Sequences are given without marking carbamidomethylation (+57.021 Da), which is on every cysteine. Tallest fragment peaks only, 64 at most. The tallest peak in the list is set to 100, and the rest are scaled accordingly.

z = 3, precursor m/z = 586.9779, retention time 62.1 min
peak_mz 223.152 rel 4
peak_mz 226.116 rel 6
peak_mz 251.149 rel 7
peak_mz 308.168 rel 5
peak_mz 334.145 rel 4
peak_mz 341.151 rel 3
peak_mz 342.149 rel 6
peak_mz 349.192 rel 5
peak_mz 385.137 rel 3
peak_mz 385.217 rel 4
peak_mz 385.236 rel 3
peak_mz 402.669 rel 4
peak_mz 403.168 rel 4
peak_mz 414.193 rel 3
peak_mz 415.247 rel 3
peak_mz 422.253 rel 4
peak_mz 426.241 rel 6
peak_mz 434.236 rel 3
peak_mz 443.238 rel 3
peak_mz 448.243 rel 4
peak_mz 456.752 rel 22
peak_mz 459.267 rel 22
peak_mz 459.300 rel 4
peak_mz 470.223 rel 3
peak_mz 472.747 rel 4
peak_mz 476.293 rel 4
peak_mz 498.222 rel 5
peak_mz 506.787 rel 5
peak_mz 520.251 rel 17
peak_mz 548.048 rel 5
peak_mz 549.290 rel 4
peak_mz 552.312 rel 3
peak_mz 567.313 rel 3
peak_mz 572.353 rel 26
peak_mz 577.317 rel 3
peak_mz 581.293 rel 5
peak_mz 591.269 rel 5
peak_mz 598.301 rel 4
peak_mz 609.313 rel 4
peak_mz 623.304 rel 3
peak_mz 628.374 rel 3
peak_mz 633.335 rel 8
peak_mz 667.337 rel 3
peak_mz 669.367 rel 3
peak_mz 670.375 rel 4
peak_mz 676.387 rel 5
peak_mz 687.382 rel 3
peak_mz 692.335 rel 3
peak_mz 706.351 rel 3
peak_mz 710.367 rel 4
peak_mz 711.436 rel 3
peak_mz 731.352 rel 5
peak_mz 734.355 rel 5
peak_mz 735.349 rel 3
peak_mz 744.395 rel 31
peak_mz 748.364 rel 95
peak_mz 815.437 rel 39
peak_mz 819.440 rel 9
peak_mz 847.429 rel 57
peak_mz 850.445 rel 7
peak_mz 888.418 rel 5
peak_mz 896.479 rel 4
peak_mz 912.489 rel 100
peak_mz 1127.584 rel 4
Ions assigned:
ion	m/z
a2	223.152
PAG internal	226.116
b2	251.149
b3	308.168
y4-NH3	385.217
y10-NH3^2+	448.243
y10^2+	456.752
y5	459.267
b9^2+	472.747
b5	520.251
y6	572.353
precursor-NH3^3+	581.293
b6	633.335
y7-H2O	669.367
y7	687.382
y8	744.395
b7	748.364
y9	815.437
a8	819.440
b8	847.429
y10	912.489
Top hit: HIGPDLDVPAGDIGVGAR
ID confidence: 99%
Modified residues: none | Theoretical neutral mass: 1757.9060 Da | Precursor mass error: +3.3 ppm | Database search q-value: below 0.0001

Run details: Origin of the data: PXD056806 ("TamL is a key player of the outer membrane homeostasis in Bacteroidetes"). The sample material stems from Flavobacterium johnsoniae. Experimental condition: medium: CYE medium. Enzymatic digestion was performed using trypsin. Instrument of acquisition: timsTOF Pro.